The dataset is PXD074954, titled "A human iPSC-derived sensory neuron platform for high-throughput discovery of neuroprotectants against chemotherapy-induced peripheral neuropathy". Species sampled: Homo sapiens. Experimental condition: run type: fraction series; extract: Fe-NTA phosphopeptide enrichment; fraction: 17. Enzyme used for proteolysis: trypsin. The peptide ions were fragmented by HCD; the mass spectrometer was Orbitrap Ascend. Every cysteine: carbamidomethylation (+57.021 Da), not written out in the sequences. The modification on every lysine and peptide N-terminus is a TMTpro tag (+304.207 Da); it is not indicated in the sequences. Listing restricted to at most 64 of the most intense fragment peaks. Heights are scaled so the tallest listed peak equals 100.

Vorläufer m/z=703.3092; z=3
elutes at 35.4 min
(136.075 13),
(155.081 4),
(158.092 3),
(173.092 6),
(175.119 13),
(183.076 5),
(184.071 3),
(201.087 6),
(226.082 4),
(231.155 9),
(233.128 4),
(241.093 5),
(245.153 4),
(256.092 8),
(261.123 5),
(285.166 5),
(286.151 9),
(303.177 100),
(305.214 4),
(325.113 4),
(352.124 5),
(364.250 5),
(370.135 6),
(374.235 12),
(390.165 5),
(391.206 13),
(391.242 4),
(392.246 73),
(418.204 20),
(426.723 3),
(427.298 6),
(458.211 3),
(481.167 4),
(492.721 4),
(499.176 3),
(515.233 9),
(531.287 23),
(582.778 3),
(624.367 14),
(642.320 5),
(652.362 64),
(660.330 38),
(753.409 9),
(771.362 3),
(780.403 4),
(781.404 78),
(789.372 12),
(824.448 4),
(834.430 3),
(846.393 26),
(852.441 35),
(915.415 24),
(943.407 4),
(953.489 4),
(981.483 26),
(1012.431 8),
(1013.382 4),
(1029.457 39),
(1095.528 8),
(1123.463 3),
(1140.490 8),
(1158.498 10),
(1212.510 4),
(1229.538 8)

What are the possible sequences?
SPYEAENS(+79.97)GEELDQR, 0.99

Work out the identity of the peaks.
136.075 (imm Y), 158.092 (y1-NH3), 173.092 (internal EA-CO), 175.119 (y1), 183.076 (internal EA-H2O), 201.087 (internal EA), 233.128 (internal PY-CO), 261.123 (internal PY), 285.166 (y2-H2O), 286.151 (y2-NH3), 303.177 (y2), 305.214 (tag ion), 364.250 (a1), 390.165 (internal PYE), 392.246 (b1), 418.204 (y3), 458.211 (y8-H3PO4²⁺), 515.233 (y9-H3PO4²⁺), 531.287 (y4), 624.367 (a3), 642.320 (y5-H2O), 652.362 (b3), 660.330 (y5), 753.409 (a4), 771.362 (y6-H2O), 781.404 (b4), 789.372 (y6), 824.448 (a5), 834.430 (b5-H2O), 846.393 (y7), 852.441 (b5), 915.415 (y8-H3PO4), 953.489 (a6), 981.483 (b6), 1029.457 (y9-H3PO4), 1095.528 (b7), 1158.498 (y10-H3PO4), 1229.538 (y11-H3PO4)

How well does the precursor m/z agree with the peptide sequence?
The theoretical value, m/z 703.3095, yields a relative error of -0.5 ppm.